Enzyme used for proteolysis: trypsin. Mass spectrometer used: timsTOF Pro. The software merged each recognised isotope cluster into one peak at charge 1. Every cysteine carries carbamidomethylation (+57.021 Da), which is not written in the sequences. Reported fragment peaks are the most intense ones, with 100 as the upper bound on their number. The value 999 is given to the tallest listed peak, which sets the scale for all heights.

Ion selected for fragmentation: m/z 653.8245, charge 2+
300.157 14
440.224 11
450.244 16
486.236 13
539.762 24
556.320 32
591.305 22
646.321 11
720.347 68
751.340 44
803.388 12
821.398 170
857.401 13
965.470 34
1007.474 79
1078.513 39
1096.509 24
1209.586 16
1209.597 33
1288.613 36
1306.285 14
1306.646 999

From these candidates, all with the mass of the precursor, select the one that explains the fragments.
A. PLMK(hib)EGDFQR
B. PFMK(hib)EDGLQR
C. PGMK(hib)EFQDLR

Candidate A: PLMK(hib)EGDFQR. How many b and y ions match? 7 for A, 1 for B and 1 for C.

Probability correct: 90%
Peak identities:
450.244: y3+
539.762: y8-H2O++
556.320: b4+
751.340: y6+
857.401: b7+
965.470: y7+
1078.513: y8-H2O+
1096.509: y8+
1209.597: y9+
1306.646: prec+